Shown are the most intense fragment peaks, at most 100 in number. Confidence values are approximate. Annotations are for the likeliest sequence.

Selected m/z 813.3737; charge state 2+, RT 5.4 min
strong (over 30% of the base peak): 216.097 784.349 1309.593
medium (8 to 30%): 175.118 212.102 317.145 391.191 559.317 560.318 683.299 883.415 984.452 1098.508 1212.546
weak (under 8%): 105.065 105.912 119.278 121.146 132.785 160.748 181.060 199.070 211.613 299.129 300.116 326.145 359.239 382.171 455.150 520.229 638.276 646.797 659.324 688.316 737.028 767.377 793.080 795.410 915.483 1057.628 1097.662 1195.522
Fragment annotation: 175.12 -> y1 | 391.19 -> y3 | 520.23 -> y4 | 683.30 -> y5 | 784.35 -> y6 | 883.42 -> y7 | 984.45 -> y8 | 1098.51 -> y9 | 1212.55 -> y10 | 1309.59 -> y11 | 216.10 -> b2 | 317.15 -> b3 | 1195.52 -> y10-NH3 | 646.80 -> y11-NH3^2 | 199.07 -> b2-NH3 | 299.13 -> b3-H2O | 300.12 -> b3-NH3 | 212.10 -> internal PN | 326.15 -> internal PNN
Possible sequences:
#1 SQTPNNTVTYESER 99%
Elemental formula: C66H104N20O28
Precursor error: -0.0 ppm
Explained intensity: 76%
Bond coverage: 11 of 13
Measured neutral mass: 1624.733 Da
Residues whose order the peaks leave open: S1-Q2, S12-E13

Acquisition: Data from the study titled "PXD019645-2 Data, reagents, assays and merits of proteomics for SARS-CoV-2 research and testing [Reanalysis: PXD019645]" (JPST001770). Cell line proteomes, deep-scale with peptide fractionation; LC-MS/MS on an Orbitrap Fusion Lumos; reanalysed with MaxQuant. Digestion of the proteins employed trypsin. Recorded on Orbitrap Fusion Lumos.